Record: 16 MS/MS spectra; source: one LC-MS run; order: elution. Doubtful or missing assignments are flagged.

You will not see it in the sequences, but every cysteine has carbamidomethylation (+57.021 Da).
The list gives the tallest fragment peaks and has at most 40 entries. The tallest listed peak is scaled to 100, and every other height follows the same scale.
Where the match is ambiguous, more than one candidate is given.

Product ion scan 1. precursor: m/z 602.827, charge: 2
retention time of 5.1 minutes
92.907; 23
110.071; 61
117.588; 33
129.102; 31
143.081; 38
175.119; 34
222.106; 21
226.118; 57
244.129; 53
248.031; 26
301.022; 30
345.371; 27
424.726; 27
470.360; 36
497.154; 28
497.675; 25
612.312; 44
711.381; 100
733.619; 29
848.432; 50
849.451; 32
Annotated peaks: y1 = 175.12, y5 = 612.31, y6 = 711.38, y7 = 848.43, y7++ = 424.73, b2 = 143.08, b3 = 244.13, b3-H2O = 226.12, imm(H) = 110.07
Assignment: AATLHVQHATR - very strong
Protein's organism: Nitrospira moscoviensis

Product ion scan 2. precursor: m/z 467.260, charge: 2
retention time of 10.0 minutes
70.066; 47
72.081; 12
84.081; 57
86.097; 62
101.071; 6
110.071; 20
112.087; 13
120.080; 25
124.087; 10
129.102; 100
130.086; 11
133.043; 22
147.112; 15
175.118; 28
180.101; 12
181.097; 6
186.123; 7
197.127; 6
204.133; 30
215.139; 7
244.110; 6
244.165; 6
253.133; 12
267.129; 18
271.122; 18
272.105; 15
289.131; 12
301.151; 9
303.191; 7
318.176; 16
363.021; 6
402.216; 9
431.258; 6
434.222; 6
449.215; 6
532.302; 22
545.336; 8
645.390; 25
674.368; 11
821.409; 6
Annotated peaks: y1 = 147.11, y2 = 204.13, y3 = 318.18, y4 = 431.26, y5 = 532.30, y6 = 645.39, b2 = 289.13, b3 = 402.22, y1-H2O = 129.10, y1-NH3 = 130.09, y2-H2O = 186.12, y3-NH3 = 301.15, b2-H2O = 271.12, b2-NH3 = 272.11, a1 = 133.04, imm(K-NH3) = 84.08, imm(L/I) = 86.10
Assignment: CKITLNGK - very strong
Protein's organism: Nitrospira moscoviensis

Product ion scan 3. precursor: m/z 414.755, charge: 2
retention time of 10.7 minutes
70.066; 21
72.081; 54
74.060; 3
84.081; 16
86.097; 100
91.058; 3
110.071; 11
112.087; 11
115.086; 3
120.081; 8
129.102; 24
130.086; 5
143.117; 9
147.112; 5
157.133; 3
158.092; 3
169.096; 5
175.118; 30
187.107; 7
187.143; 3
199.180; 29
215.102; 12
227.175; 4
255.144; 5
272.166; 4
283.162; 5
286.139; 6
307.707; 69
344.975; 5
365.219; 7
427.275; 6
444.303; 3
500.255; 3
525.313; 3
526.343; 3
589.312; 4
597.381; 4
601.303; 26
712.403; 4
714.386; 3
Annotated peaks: y1 = 175.12, y3 = 444.30, y5++ = 307.71, y6++ = 365.22, b2 = 215.10, b3 = 286.14, y1-NH3 = 158.09, y3-NH3 = 427.28, y4-NH3 = 526.34, y5-NH3 = 597.38, y6-NH3 = 712.40, a2 = 187.11, imm(V) = 72.08, imm(L/I) = 86.10, imm(R-NH3) = 112.09
Assignment: VDAVLRR - very strong
Protein's organism: Nitrospira moscoviensis

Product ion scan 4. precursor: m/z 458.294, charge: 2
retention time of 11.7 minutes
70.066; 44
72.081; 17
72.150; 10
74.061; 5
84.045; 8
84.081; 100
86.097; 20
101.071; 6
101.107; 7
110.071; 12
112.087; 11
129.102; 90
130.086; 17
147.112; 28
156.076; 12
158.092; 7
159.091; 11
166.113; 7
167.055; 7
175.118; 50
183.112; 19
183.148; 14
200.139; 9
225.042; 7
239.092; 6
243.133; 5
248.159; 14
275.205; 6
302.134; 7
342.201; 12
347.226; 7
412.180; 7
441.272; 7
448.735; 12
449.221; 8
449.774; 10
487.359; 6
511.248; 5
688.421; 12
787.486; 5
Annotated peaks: y1 = 147.11, y2 = 248.16, y3 = 347.23, y6 = 688.42, y7 = 787.49, y1-H2O = 129.10, y1-NH3 = 130.09, a1 = 101.11, precursor-NH3++ = 449.77, imm(V) = 72.08, imm(T) = 74.06, imm(E-H2O) = 84.05, imm(K-NH3) = 84.08, imm(L/I) = 86.10
Assignment: KVIEVVTK - very strong
Protein's organism: Nitrospira moscoviensis

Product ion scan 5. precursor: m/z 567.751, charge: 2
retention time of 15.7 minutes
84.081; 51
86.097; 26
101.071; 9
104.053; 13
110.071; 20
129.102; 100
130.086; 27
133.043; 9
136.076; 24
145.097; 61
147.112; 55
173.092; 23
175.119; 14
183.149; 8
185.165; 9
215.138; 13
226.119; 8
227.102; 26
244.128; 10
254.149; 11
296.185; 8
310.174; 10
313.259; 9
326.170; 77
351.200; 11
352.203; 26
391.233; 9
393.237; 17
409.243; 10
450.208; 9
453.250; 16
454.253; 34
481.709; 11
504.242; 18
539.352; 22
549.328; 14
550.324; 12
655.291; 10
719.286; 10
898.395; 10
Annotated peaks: y1 = 147.11, y2 = 310.17, y5 = 719.29, y7++ = 481.71, b2 = 173.09, y1-H2O = 129.10, y1-NH3 = 130.09, y5-CH4SO = 655.29, a2 = 145.10, imm(K-NH3) = 84.08, imm(M) = 104.05, imm(Y) = 136.08
Assignment: TADKMM(ox)MYK - weak; alternatively TADKM(ox)MMYK - very weak; alternatively TADKMMM(ox)YK - very weak
The fragments leave the site open.
Protein's organism: Nitrospira moscoviensis

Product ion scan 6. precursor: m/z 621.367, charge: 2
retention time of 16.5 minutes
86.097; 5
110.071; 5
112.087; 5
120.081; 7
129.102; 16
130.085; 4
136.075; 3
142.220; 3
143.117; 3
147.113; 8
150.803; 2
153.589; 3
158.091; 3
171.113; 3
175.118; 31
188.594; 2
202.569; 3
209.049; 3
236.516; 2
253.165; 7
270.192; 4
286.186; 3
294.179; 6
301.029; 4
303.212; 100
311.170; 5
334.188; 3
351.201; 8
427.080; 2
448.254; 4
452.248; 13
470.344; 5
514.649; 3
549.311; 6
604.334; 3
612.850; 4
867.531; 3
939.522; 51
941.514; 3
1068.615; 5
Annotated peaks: y1 = 175.12, y2 = 303.21, b2 = 270.19, b8 = 939.52, y1-NH3 = 158.09, y2-NH3 = 286.19, b2-NH3 = 253.17, precursor-NH3++ = 612.85, imm(L/I) = 86.10, imm(R-NH3) = 112.09
Assignment: LRQELLADKR - strong
Protein's organism: Nitrospira moscoviensis

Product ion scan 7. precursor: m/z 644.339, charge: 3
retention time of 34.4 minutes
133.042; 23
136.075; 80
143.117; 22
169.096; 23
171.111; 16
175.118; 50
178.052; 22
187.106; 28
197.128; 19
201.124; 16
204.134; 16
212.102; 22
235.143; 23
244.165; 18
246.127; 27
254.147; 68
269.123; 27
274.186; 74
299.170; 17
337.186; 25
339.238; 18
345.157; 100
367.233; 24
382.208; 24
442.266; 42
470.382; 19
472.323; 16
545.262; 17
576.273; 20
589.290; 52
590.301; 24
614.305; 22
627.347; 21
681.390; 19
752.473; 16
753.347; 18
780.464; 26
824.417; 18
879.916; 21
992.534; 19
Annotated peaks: y1 = 175.12, y5 = 589.29, y10++ = 576.27, b7 = 681.39, b8 = 780.46, b10 = 992.53, a8 = 752.47
Assignment: RPAATLAVPDHNVPTTDR - weak

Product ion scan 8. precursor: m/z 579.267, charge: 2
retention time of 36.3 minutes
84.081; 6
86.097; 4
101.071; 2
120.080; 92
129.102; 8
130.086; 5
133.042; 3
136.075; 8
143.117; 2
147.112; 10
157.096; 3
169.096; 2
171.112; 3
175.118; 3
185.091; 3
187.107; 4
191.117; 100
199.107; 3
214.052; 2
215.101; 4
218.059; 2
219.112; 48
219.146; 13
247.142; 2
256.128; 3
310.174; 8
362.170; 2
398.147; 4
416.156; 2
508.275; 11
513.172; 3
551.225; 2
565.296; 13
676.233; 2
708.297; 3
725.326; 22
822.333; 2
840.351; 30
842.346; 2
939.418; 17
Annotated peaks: y1 = 147.11, y2 = 310.17, y4 = 508.28, y5 = 565.30, y6 = 725.33, y7 = 840.35, y8 = 939.42, b2 = 219.11, y1-H2O = 129.10, y1-NH3 = 130.09, y6-NH3 = 708.30, a2 = 191.12, int(PT-CO) = 171.11, int(VD-CO) = 187.11, int(PT) = 199.11, int(VD) = 215.10, int(CG) = 218.06, int(FV-CO) = 219.15, int(FV) = 247.14, int(GPT) = 256.13, int(FVD) = 362.17, int(CGPT) = 416.16, imm(K-NH3) = 84.08, imm(F) = 120.08, imm(C(cam)) = 133.04, imm(Y) = 136.08
Assignment: AFVDCGPTYK - very strong
Protein's organism: Nitrospira moscoviensis

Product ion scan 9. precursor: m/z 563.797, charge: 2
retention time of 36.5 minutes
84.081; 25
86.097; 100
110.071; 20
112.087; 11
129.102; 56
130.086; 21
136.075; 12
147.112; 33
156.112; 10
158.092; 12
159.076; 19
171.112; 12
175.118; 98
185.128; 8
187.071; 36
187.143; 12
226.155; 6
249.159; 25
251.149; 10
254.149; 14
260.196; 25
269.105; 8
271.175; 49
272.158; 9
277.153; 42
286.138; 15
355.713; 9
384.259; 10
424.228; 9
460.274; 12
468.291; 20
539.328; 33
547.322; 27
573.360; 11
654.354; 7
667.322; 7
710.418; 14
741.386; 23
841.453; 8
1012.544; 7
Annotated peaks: y1 = 147.11, y2 = 260.20, y4 = 460.27, y5 = 573.36, y6 = 710.42, y6++ = 355.71, y7 = 841.45, b2 = 187.07, b3 = 286.14, b6 = 667.32, y1-H2O = 129.10, y1-NH3 = 130.09, a2 = 159.08, imm(K-NH3) = 84.08, imm(L/I) = 86.10, imm(H) = 110.07
Assignment: GEVMHLAELK - very strong
Protein's organism: Nitrospira moscoviensis
Probably mixed in: IGTLSDAPPVR [z=2] - b2 = 171.11, y1 = 175.12, b3 = 272.16, y4 = 468.29, y5 = 539.33, y6 = 654.35, y7 = 741.39, y10 = 1012.54

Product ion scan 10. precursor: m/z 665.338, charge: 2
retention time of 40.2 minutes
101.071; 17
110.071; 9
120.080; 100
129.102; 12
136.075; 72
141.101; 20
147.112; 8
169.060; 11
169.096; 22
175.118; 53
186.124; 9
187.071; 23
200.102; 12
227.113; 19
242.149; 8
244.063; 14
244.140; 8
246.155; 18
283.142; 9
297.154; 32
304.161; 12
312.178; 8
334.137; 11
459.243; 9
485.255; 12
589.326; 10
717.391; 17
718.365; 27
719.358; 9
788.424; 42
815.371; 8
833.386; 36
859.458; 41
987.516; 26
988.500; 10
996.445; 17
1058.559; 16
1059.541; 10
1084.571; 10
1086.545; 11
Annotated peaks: y1 = 175.12, y2 = 246.16, y5 = 589.33, y6 = 717.39, y7 = 788.42, y8 = 859.46, y9 = 987.52, y10 = 1058.56, y9-H2O++ = 485.26, int(PAQ) = 297.15, imm(Q) = 101.07
Assignment: SSPAQAAQELTAR - very strong
Protein's organism: Nitrospira moscoviensis

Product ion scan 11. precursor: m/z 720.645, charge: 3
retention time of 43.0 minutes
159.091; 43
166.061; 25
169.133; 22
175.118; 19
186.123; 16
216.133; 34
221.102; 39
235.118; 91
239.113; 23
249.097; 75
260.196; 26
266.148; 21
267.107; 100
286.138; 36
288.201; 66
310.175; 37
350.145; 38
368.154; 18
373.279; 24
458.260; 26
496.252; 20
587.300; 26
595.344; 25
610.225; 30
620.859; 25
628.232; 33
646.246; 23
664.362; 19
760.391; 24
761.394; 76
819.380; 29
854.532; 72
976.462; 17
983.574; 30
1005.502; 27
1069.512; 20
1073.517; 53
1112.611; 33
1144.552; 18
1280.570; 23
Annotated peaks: y2 = 310.18, y3 = 496.25, y6 = 761.39, y11 = 1280.57, b2 = 267.11, b3 = 368.15, b5 = 646.25, b2-H2O = 249.10, b3-H2O = 350.15, b5-H2O = 628.23, a2 = 239.11, int(PPA) = 266.15, int(STP) = 286.14, imm(W) = 159.09
Assignment: EHTYDPHTDDSTPPAWYK - strong
Protein's organism: Nitrospira moscoviensis

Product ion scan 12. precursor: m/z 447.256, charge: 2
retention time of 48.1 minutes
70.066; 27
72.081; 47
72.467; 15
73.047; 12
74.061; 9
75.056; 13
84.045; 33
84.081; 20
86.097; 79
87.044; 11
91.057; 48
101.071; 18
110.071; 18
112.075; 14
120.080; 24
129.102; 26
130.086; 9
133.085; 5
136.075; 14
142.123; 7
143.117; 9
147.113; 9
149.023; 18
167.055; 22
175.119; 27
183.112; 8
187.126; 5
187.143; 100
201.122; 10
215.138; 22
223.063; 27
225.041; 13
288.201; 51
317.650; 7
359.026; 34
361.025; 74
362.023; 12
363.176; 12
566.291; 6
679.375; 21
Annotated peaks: y1 = 175.12, y2 = 288.20, y4 = 566.29, y5 = 679.38, b2 = 215.14, a1 = 74.06, a2 = 187.14, imm(L/I) = 86.10, imm(Y) = 136.08
Assignment: TILYDLR - strong
Protein's organism: Nitrospira moscoviensis

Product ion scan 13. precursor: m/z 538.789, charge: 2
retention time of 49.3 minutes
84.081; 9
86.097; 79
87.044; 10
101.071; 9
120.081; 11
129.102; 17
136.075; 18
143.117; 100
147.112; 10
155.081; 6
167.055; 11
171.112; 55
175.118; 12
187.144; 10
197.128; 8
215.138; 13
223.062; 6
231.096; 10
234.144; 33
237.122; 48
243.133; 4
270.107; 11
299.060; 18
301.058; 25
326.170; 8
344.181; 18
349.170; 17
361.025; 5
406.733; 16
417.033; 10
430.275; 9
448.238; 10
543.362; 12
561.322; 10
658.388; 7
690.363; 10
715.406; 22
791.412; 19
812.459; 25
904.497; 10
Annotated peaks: y1 = 175.12, y4 = 430.28, y5 = 543.36, y6 = 658.39, y7 = 715.41, y8 = 812.46, y8++ = 406.73, a2 = 237.12, int(PGD) = 270.11, imm(L/I) = 86.10, imm(Y) = 136.08
Assignment: TYPGDLAAIR - very strong
Protein's organism: Nitrospira moscoviensis
Probably mixed in: AVLTELVDSK [z=2] - y1 = 147.11, b2 = 171.11, y2 = 234.14, y3 = 349.17, y4 = 448.24, y5 = 561.32, y6 = 690.36, y7 = 791.41, y8 = 904.50

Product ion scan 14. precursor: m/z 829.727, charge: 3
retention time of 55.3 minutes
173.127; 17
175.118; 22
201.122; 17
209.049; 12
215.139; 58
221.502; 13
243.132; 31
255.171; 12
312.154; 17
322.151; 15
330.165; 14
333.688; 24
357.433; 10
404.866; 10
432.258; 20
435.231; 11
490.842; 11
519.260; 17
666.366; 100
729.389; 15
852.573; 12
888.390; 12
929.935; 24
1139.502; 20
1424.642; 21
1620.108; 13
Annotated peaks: y1 = 175.12, y4 = 432.26, y6 = 666.37, y6++ = 333.69, y10 = 1139.50, y13 = 1424.64, y17++ = 929.94, b2 = 243.13, b3 = 330.17, b3-H2O = 312.15, a2 = 215.14, int(SL-CO) = 173.13, int(SL) = 201.12, int(PSH) = 322.15, int(PSHI) = 435.23
Assignment: LESLADPSHIGDIDENDPHSVAR - strong
Protein's organism: Nitrospira moscoviensis

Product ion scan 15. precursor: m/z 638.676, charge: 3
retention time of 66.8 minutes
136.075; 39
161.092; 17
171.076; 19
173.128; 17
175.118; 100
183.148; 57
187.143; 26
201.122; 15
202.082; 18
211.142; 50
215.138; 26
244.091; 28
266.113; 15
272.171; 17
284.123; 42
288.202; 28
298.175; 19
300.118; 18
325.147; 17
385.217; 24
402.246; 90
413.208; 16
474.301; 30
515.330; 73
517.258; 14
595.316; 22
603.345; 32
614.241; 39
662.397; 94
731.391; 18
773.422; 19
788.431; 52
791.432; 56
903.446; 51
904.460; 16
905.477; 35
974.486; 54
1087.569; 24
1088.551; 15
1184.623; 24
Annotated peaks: y1 = 175.12, y4 = 474.30, y5 = 603.35, y7 = 788.43, y8 = 903.45, y9 = 974.49, y10 = 1087.57, y11 = 1184.62, y15-NH3++ = 791.43, int(ADG) = 244.09, int(TVP) = 298.18
Assignment: VSETITVPLADGQETVVR - very strong
Protein's organism: Nitrospira moscoviensis

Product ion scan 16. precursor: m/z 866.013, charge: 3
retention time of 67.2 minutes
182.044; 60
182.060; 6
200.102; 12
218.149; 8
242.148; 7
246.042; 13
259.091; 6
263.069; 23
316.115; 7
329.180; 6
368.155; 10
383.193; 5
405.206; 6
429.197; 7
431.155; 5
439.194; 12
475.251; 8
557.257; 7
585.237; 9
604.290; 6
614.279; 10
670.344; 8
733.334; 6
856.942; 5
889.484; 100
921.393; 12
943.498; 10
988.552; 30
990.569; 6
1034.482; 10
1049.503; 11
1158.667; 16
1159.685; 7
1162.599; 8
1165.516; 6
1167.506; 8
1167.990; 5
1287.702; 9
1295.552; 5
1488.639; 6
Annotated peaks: y2 = 218.15, y4 = 475.25, y5 = 604.29, y6 = 733.33, y8 = 921.39, y9 = 1034.48, y10 = 1165.52, y13 = 1488.64, y20++ = 1167.51, b2 = 263.07, b4 = 431.16, y3-NH3 = 329.18
Assignment: DM(ox)PAWCETTGHEMLGMEEEQAK - strong
Protein's organism: Nitrospira moscoviensis

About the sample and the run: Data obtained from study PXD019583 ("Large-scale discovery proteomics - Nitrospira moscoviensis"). Sample: Nitrospira moscoviensis. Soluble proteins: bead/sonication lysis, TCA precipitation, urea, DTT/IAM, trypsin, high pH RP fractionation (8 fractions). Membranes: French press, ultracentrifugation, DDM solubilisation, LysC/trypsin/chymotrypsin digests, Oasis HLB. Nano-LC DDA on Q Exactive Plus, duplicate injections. Sample conditions: run type: fraction series; strain: M-1; genome: NZ_CP011801.1; material: cells; medium: NOB mineral salts medium with nitrite; setting: membrane bioreactor, steady state; extract: soluble protein fraction, high pH reversed-phase fractionated; fraction: high pH fraction 3. Digested with trypsin.